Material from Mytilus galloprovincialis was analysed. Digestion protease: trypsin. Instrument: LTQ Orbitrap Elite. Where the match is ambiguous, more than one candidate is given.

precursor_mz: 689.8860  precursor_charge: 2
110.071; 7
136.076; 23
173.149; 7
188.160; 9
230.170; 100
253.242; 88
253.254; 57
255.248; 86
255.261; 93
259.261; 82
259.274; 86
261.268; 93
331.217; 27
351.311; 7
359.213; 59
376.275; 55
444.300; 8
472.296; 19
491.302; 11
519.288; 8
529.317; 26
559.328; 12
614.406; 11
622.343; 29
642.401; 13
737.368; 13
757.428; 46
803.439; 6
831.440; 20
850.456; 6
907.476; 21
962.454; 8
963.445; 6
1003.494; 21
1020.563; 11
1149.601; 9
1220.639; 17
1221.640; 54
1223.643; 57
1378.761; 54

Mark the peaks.
376.275 = y1 +K[TMT6plex], 491.302 = y2 +D, 622.343 = y3 +M, 737.368 = y4 +D, 850.456 = y5 +L, 907.476 = y6 +G, 1020.563 = y7 +L, 359.213 = b1 +[TMT6plex]-E, 472.296 = b2 +L, 529.317 = b3 +G, 642.401 = b4 +L, 757.428 = b5 +D, 1003.494 = b7 +MD, 331.217 = a1, 444.300 = a2, 614.406 = a4, 1378.761 = p, 230.170 = cleaved tag

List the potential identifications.
[TMT6plex]-ELGLDMDK[TMT6plex]
Estimated confidence: confident, 99%

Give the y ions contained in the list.
y1, y2, y3, y4, y5, y6 and y7.

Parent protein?
protein-glutamine gamma-glutamyltransferase (MGAL_10B067886, A0A8B6FD26), residues 939 to 946 (other genes whose proteins hold it: 1).

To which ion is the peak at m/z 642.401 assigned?
Ion b4 is the peak at m/z 642.401: the first 4 residues (ELGL), charge 1+.